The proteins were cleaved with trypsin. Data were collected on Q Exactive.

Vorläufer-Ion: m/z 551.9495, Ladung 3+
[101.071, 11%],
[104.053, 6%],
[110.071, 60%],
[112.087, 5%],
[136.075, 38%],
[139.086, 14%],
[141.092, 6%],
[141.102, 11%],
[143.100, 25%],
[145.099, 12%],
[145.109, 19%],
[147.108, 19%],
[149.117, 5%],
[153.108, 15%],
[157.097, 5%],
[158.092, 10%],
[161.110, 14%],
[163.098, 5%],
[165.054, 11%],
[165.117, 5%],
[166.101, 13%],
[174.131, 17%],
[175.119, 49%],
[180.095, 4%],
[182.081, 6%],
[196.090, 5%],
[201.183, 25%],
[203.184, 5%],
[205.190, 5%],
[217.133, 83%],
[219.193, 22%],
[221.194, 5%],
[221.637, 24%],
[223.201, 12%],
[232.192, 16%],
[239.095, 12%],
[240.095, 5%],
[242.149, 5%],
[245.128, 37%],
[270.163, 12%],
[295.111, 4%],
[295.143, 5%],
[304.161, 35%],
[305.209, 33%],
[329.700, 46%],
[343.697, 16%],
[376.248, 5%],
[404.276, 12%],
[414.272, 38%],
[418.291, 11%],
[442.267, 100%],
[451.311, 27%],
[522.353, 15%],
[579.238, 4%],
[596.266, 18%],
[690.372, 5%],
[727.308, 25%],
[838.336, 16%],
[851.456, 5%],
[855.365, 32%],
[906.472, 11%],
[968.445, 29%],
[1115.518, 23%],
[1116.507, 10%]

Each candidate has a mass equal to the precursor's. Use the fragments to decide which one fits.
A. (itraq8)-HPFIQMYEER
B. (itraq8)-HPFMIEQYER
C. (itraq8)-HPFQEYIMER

(A)

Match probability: 0.99
Peaks accounted for:
imm(Q) 101.071
imm(M) 104.053
imm(H) 110.071
imm(R-NH3) 112.087
imm(Y) 136.075
y1-NH3 158.092
y1 175.119
internal-PF-CO 217.133
b1++ 221.637
internal-IQ 242.149
internal-PF 245.128
b2++ 270.163
internal-MY 295.111
y2 304.161
b3++ 343.697
a1 414.272
b1 442.267
y4-NH3 579.238
y4 596.266
y5 727.308
y6-NH3 838.336
y6 855.365
y7 968.445
y8 1115.518